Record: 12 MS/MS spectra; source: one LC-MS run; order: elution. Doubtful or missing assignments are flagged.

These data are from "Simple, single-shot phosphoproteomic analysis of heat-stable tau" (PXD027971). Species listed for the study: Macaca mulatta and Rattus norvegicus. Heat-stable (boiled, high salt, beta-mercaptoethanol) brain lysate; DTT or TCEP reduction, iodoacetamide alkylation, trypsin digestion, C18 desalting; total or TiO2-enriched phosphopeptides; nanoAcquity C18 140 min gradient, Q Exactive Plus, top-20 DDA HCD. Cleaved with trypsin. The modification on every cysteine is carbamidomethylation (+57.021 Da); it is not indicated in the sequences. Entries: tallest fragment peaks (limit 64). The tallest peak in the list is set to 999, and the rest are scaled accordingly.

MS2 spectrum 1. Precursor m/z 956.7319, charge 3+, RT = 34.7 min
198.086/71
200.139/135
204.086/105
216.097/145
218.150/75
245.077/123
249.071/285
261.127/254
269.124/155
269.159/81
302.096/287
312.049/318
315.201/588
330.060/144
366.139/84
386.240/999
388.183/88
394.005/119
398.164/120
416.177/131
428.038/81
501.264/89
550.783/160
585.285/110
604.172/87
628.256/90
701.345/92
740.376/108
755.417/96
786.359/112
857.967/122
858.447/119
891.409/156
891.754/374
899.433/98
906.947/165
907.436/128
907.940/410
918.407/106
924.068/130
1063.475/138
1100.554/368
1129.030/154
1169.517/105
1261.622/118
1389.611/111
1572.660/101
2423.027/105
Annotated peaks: 198.086 is b3-H2O; 200.139 is y2-H2O; 216.097 is b3; 218.150 is y2; 245.077 is int. ED; 269.124 is b4-H2O; 315.201 is y3; 386.240 is y4; 388.183 is a5; 398.164 is b5-H2O; 416.177 is b5; 501.264 is y5; 550.783 is y11++; 585.285 is y12-H3PO4++; 628.256 is b7-H2O; 701.345 is y7; 924.068 is p-H3PO4+++; 1100.554 is y11; 1389.611 is b15-H3PO4
Top hit: AGSAETESATKAS[Phospho]TDNS[Phospho]PSSKAEDAPAK (confidence 25%) / AGSAETES[Phospho]ATKASTDNS[Phospho]PSSKAEDAPAK (confidence 25%) / AGSAETESATKAST[Phospho]DNS[Phospho]PSSKAEDAPAK (confidence 15%) / AGSAETESAT[Phospho]KASTDNS[Phospho]PSSKAEDAPAK (confidence 15%)
The doubt is over which residue is modified.

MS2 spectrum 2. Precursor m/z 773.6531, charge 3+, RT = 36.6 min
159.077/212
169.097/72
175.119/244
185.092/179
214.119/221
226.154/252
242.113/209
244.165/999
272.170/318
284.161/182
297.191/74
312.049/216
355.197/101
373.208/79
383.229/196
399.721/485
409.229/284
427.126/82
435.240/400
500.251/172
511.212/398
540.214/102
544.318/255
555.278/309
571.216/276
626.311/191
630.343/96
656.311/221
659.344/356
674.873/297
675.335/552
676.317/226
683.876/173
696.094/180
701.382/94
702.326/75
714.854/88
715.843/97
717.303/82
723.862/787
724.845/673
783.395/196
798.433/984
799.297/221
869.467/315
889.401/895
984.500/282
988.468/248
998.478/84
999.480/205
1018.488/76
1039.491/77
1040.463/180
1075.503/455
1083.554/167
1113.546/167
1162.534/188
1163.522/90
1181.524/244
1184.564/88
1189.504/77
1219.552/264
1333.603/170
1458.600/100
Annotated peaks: 159.077 is b2; 226.154 is y2-H2O; 242.113 is b3-H2O; 244.165 is y2; 297.191 is int. PAK; 355.197 is y3-H2O; 373.208 is y3; 399.721 is y7++; 435.240 is y8++; 555.278 is int. PAKEE; 630.343 is y5; 701.382 is y6; 783.395 is y15-H3PO4++; 798.433 is y7; 869.467 is y8; 984.500 is y9; 1113.546 is y10
Top hit: ASTDNS[Phospho]PS[Phospho]SKAEDAPAKEEPK (confidence 55%) / ASTDNS[Phospho]PSS[Phospho]KAEDAPAKEEPK (confidence 35%)
The doubt is over which residue is modified.

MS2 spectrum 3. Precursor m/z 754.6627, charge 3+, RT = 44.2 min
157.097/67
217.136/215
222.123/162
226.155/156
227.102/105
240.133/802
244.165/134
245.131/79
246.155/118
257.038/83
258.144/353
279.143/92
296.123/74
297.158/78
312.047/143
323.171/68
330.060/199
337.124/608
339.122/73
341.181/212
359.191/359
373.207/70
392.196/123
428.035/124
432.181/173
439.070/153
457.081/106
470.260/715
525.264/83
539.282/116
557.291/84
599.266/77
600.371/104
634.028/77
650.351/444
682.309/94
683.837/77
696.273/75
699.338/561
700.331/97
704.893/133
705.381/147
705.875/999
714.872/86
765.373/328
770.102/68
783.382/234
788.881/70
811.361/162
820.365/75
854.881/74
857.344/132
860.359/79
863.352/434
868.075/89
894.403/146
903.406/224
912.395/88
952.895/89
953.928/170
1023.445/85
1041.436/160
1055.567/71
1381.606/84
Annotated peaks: 240.133 is b2-H2O; 258.144 is b2; 341.181 is b3-H2O; 359.191 is b3; 373.207 is y3; 432.181 is y7++; 470.260 is y4; 525.264 is b5-H2O; 539.282 is y5-H3PO4; 599.266 is int. PKEED; 765.373 is y7-H3PO4; 811.361 is y14-H3PO4++; 854.881 is y15-H3PO4++; 860.359 is y14++; 863.352 is y7; 903.406 is y16-H3PO4++; 953.928 is y17-H3PO4++; 1381.606 is b12-H2O
Top hit: EKTPSPKEEDEEPES[Phospho]PPEK (confidence 75%) / EKTPS[Phospho]PKEEDEEPESPPEK (confidence 20%)
The doubt is over which residue is modified.

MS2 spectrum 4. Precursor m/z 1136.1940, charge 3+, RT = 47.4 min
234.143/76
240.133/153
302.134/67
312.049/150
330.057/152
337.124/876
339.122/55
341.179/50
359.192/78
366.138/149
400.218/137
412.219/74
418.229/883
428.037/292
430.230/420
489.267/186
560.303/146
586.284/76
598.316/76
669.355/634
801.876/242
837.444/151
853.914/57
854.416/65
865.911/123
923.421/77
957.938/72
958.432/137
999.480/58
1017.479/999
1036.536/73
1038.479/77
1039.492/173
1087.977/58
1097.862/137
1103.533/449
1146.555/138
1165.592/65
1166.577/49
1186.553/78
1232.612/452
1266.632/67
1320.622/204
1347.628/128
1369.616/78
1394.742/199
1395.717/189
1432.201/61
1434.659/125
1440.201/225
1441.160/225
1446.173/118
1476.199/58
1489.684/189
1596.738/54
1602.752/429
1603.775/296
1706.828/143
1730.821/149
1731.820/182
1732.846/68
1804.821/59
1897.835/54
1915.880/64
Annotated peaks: 234.143 is y2; 240.133 is int. APA; 302.134 is int. TEA; 341.179 is b3-H2O; 359.192 is b3; 400.218 is y4-H2O; 412.219 is b4-H2O; 418.229 is y4; 430.230 is b4; 489.267 is y5; 560.303 is y6; 586.284 is int. PASDSK; 598.316 is b6; 669.355 is b7; 801.876 is y17++; 837.444 is b9; 853.914 is b18-H3PO4++; 854.416 is b18-H3PO4++ isotope; 865.911 is y19++; 923.421 is y20++; 957.938 is y21-H3PO4++; 958.432 is y21-H3PO4++ isotope; 999.480 is y11-H2O; 1017.479 is y11; 1036.536 is b11; 1087.977 is b22++; 1103.533 is p-H3PO4+++; 1146.555 is b24-H3PO4++; 1165.592 is b12; 1186.553 is b24-H2O++; 1232.612 is y13; 1266.632 is b13; 1320.622 is y28-H3PO4++; 1347.628 is y14; 1369.616 is y28++; 1394.742 is b14; 1434.659 is y15; 1440.201 is y31-H3PO4++; 1446.173 is b31-H3PO4++; 1602.752 is y17; 1706.828 is b18-H3PO4; 1730.821 is y19; 1731.820 is y19 isotope; 1804.821 is b18
Top hit: KTEAPAAPAAQETKS[Phospho]DGAPASDSKPGSSEAAPSSK (confidence 95%)
Calculated monoisotopic mass: 3405.5573 Da | Stretches of unproven order: K1-E3, P5-A6, P8-A9, A10-Q11, G17-A18, P19-A20, S23-K24, P25-E29, P32-S33, S34-K35

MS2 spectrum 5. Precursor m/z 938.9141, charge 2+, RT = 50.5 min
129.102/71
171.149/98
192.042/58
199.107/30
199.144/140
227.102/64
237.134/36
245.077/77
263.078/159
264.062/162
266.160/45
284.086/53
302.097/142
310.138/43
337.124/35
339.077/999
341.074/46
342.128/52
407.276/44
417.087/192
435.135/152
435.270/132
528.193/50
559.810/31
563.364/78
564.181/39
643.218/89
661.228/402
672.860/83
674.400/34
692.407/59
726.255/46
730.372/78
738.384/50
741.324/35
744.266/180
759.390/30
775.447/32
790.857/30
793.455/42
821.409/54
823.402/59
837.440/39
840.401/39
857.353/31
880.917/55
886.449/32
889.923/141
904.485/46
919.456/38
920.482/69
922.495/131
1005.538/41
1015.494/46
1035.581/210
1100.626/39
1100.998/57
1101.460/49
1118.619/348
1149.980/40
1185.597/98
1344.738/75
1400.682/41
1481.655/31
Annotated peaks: 171.149 is a2; 199.107 is int. PE-CO; 199.144 is b2; 227.102 is int. PE; 237.134 is int. VH; 245.077 is y2-H2O; 266.160 is int. HK; 302.097 is y3-H2O; 342.128 is int. PED; 407.276 is a4; 435.135 is y4; 435.270 is b4; 528.193 is int. PEDGE; 559.810 is b10-H3PO4++; 563.364 is b5; 564.181 is y5; 643.218 is y6-H2O; 661.228 is y6; 672.860 is b12-H3PO4++; 674.400 is b6-H2O; 692.407 is b6; 730.372 is b13-H3PO4++; 741.324 is y13-H3PO4++; 744.266 is y7-H3PO4; 775.447 is b7-H2O; 790.857 is y14-H3PO4++; 793.455 is b7; 823.402 is b15-H3PO4++; 857.353 is y8-H3PO4; 889.923 is p-H3PO4++; 904.485 is b8-H2O; 922.495 is b8; 1035.581 is b9; 1118.619 is b10-H3PO4
Top hit: VVVHKETEIT[Phospho]PEDGED (confidence 99%)
Calculated monoisotopic mass: 1875.8139 Da | Stretches of unproven order: V3-H4, D13-D16

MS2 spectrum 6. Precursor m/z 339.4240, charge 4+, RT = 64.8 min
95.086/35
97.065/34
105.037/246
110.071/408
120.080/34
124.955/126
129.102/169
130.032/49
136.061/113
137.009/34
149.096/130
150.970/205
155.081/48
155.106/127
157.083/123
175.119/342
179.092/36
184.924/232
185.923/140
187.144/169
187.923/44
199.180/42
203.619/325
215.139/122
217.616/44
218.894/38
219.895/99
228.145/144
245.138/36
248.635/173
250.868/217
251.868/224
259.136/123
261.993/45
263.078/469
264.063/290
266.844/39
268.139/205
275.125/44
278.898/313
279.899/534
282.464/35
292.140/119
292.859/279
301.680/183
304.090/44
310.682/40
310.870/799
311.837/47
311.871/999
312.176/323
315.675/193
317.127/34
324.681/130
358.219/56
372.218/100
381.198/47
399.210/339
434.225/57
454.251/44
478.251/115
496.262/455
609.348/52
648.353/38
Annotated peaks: 110.071 is H immonium; 175.119 is y1; 217.616 is b4-H3PO4++; 228.145 is b2; 248.635 is y4++; 268.139 is b5-H3PO4++; 312.176 is y2; 317.127 is b5++; 324.681 is b6-H3PO4++; 381.198 is y3-H2O; 399.210 is y3; 434.225 is b4-H3PO4; 478.251 is y4-H2O; 496.262 is y4; 609.348 is y5; 648.353 is b6-H3PO4
Top hit: RAS[Phospho]HTLLPSHR (confidence 80%) / RASHT[Phospho]LLPSHR (confidence 20%)
The doubt is over which residue is modified.

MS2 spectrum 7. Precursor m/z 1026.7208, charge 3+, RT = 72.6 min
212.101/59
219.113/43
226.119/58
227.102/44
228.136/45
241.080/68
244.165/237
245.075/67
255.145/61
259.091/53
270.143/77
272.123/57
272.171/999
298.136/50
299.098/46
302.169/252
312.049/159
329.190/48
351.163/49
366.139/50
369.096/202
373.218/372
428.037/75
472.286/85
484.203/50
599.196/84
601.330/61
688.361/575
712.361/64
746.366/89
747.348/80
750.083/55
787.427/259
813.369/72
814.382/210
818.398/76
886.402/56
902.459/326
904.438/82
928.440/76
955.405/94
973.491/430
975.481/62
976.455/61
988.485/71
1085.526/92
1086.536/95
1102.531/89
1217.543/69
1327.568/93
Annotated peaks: none
Top hit: unknown

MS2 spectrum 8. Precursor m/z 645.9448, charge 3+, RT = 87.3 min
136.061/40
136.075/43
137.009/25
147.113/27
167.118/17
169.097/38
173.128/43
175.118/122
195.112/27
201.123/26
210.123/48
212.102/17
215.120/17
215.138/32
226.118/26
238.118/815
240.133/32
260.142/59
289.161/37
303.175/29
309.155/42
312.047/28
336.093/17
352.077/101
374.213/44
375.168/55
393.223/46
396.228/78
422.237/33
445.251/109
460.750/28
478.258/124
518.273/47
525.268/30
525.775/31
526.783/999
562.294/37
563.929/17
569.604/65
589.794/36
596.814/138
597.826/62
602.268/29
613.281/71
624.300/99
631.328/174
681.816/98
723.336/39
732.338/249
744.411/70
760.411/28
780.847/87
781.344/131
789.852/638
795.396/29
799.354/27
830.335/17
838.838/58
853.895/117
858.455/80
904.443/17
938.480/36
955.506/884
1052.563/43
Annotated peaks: 175.118 is y1; 260.142 is b2; 375.168 is b3; 393.223 is y3; 396.228 is y6++; 460.750 is y7++; 525.268 is y8++; 525.775 is y8++ isotope; 589.794 is y9++; 613.281 is p-H3PO4+++; 624.300 is y10-H3PO4++; 681.816 is y11-H3PO4++; 732.338 is y12-H3PO4++; 789.852 is y13-H3PO4++; 830.335 is y13-NH3++; 838.838 is y13++; 853.895 is y14-H3PO4++
Top hit: MKDTDS[Phospho]EEEIREAFR (confidence 98%)
Calculated monoisotopic mass: 1934.8081 Da | Stretches of unproven order: M1-K2, T4-S6, I10-E12, A13-F14

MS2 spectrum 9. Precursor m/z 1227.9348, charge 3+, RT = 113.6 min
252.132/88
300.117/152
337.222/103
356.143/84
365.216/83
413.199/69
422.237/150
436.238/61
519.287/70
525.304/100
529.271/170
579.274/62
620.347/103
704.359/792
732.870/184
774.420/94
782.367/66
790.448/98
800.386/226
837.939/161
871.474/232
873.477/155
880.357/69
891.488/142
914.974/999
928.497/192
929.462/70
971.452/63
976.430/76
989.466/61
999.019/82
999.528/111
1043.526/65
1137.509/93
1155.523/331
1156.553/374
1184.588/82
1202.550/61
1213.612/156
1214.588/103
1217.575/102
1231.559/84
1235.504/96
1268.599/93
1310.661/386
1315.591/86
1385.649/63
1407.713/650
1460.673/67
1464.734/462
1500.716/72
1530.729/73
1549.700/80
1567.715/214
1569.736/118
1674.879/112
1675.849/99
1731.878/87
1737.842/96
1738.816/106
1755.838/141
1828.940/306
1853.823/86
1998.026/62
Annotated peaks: 252.132 is int. PGP; 300.117 is int. DSP; 365.216 is int. PGPL; 422.237 is int. PGPLG; 436.238 is y9++; 519.287 is int. PGPLGP; 525.304 is b5-H3PO4; 579.274 is int. PPATPD; 620.347 is y6; 704.359 is y15++; 732.870 is y16++; 774.420 is y8; 790.448 is b8-H3PO4; 837.939 is y18++; 871.474 is y9; 891.488 is b9-H3PO4; 914.974 is y20++; 928.497 is y10; 971.452 is b9-H2O; 989.466 is b9; 999.019 is y22++; 999.528 is y22++ isotope; 1213.612 is y13; 1310.661 is y14; 1315.591 is b12; 1407.713 is y15; 1464.734 is y16; 1500.716 is b15-H3PO4; 1674.879 is y18; 1731.878 is y19; 1755.838 is b18-H3PO4; 1828.940 is y20; 1853.823 is b18
Top hit: EKVVS[Phospho]PPATPDNPADSPAPGPLGPPGPMGPPGPPGPPR (confidence 90%)
Calculated monoisotopic mass: 3680.7698 Da | Stretches of unproven order: E1-T9, P10-N12, P13-S16, P17-A18, P21-L22, G26-M28, P31-G32, P33-R38

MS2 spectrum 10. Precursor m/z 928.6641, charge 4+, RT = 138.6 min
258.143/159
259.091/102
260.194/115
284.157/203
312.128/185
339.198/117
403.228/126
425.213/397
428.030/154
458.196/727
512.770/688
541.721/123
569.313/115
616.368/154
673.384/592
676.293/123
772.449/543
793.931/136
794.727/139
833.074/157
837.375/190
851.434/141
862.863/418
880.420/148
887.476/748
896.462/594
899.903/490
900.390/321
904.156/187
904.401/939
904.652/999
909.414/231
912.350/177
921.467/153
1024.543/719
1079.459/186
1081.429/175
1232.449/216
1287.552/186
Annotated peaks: 260.194 is y2; 458.196 is b4; 512.770 is y10++; 569.313 is y11++; 616.368 is y6; 673.384 is y7; 772.449 is y8; 794.727 is y22+++; 833.074 is y23+++; 887.476 is y9; 896.462 is y17++; 904.156 is p-H3PO4++++; 1024.543 is y10; 1232.449 is b12-H3PO4
Top hit: RGEDAGMS[Phospho]SEDDGLPRS[Phospho]PPEMSLLHDVGPGTTIK (confidence 45%) / RGEDAGMSS[Phospho]EDDGLPRS[Phospho]PPEMSLLHDVGPGTTIK (confidence 40%)
The doubt is over which residue is modified.

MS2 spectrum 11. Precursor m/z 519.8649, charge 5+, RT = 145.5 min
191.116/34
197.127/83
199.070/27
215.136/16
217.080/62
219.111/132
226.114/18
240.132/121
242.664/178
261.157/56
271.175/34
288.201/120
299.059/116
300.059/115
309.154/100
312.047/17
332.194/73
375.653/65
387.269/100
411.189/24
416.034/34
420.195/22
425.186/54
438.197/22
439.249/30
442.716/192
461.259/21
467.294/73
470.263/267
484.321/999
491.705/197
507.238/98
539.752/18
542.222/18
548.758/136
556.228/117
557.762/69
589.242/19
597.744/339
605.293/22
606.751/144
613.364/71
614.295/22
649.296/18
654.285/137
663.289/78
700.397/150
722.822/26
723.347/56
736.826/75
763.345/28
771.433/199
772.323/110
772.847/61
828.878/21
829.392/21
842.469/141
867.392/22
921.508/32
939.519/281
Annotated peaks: 191.116 is int. FA-CO; 197.127 is int. PV; 199.070 is int. SE-H2O; 215.136 is int. TL; 217.080 is int. SE; 219.111 is int. FA; 240.132 is int. PAA; 242.664 is y4++; 261.157 is int. LF; 271.175 is y2-NH3; 288.201 is y2; 332.194 is int. LFA; 375.653 is b7-H2O++; 387.269 is y3; 425.186 is b8-H2O++; 439.249 is b4-H3PO4; 442.716 is b9-H3PO4++; 461.259 is y9-H2O++; 467.294 is y4-NH3; 470.263 is y9++; 484.321 is y4; 491.705 is b9++; 507.238 is b10-H3PO4++; 556.228 is b10++; 557.762 is b11-H3PO4++; 597.744 is b11-H2O++; 606.751 is b11++; 613.364 is y5; 654.285 is b12-H2O++; 663.289 is b12++; 700.397 is y6; 736.826 is b13++; 763.345 is b14-H2O++; 771.433 is y7; 828.878 is b15++; 842.469 is y8; 921.508 is y9-H2O; 939.519 is y9
Top hit: RRGS[Phospho]SGSVDETLFALPAASEPVIR (confidence 35%) / RRGSSGS[Phospho]VDETLFALPAASEPVIR (confidence 30%) / RRGSS[Phospho]GSVDETLFALPAASEPVIR (confidence 30%)
The doubt is over which residue is modified.

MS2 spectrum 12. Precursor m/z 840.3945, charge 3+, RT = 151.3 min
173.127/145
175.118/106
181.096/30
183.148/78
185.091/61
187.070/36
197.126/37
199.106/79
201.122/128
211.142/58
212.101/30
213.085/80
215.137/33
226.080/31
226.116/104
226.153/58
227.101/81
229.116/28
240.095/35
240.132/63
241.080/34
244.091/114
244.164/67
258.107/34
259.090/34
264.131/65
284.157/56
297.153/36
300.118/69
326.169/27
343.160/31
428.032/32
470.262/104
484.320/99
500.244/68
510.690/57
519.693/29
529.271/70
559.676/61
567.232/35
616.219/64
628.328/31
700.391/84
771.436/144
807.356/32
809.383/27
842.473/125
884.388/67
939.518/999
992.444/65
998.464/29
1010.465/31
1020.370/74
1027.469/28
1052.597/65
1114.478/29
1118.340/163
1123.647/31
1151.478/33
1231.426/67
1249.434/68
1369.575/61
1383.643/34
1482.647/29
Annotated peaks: 175.118 is y1; 183.148 is int. LP-CO; 197.126 is int. PV; 199.106 is int. EP-CO; 211.142 is int. LP; 215.137 is int. TL; 227.101 is int. EP; 240.132 is int. PAA; 326.169 is int. EPV; 470.262 is y9++; 484.320 is y4; 519.693 is b10-H3PO4++; 559.676 is b10-H2O++; 616.219 is b11-H2O++; 700.391 is y6; 771.436 is y7; 842.473 is y8; 939.518 is y9; 1052.597 is y10; 1118.340 is b10-H2O; 1123.647 is y11; 1151.478 is b11-H3PO4; 1231.426 is b11-H2O; 1249.434 is b11; 1369.575 is b13-H3PO4; 1482.647 is b14-H3PO4
Top hit: RGS[Phospho]SGS[Phospho]VDETLFALPAASEPVIR (confidence 30%) / RGSS[Phospho]GS[Phospho]VDETLFALPAASEPVIR (confidence 30%) / RGS[Phospho]S[Phospho]GSVDETLFALPAASEPVIR (confidence 20%)
The doubt is over which residue is modified.